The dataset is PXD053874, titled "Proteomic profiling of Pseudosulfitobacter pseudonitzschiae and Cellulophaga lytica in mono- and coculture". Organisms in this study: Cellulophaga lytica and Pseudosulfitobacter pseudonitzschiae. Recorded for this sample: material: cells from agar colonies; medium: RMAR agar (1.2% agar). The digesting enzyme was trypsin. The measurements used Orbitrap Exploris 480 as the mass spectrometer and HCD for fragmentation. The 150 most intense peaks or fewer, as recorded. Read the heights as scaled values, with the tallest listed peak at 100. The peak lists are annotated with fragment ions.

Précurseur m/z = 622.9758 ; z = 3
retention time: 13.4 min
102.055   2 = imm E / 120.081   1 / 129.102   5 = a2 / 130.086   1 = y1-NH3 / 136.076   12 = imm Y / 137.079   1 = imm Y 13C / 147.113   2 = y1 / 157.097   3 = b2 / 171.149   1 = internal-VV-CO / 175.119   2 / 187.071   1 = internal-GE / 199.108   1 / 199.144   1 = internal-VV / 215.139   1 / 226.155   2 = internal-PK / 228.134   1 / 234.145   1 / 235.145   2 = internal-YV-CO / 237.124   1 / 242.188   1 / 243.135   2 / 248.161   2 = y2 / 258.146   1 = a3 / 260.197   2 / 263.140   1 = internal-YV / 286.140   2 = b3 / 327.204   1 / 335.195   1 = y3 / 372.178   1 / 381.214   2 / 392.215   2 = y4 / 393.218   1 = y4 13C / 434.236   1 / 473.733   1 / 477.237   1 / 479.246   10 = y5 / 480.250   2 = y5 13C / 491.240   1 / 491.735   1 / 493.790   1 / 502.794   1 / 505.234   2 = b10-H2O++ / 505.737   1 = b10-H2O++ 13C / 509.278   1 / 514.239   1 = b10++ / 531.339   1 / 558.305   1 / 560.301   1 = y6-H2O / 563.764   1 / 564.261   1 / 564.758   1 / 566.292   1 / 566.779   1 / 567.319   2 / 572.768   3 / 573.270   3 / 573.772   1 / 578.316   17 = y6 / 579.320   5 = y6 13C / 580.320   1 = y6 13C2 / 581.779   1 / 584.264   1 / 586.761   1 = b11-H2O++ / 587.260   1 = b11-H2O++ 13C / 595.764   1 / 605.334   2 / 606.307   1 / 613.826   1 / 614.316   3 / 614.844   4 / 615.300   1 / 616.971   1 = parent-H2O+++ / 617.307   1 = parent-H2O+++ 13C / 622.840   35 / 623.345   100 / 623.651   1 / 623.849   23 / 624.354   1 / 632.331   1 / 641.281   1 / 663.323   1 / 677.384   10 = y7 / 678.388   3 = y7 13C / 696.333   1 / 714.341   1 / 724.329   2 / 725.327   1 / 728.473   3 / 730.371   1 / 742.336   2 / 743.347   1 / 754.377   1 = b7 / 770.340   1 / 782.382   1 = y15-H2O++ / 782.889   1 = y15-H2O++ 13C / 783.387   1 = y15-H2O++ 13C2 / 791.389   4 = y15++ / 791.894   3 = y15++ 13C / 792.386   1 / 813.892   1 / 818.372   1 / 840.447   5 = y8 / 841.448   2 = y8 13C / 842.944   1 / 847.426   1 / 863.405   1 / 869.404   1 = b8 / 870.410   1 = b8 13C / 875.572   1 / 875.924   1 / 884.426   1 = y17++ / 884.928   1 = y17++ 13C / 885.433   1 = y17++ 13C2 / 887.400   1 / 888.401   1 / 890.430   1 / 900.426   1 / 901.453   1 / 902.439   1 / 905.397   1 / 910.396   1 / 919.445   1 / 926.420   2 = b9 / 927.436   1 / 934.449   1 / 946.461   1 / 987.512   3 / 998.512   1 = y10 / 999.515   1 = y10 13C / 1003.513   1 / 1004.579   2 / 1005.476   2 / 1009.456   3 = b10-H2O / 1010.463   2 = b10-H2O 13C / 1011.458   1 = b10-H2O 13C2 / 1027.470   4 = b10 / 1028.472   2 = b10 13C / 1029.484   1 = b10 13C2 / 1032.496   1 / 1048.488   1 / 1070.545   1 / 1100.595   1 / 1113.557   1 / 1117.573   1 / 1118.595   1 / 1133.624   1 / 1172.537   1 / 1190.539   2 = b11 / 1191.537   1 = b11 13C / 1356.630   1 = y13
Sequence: VGEPKNEDGTYVVSGSTK, probability 0.99
Modified residues: none | Monoisotopic mass: 1865.9007 Da | Precursor mass error: +2.6 ppm | Bonds covered: 15 of 17 | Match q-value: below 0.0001 | From protein: Peptidase M28 (Celly_3141, F0RE03) | Protein's organism: Cellulophaga lytica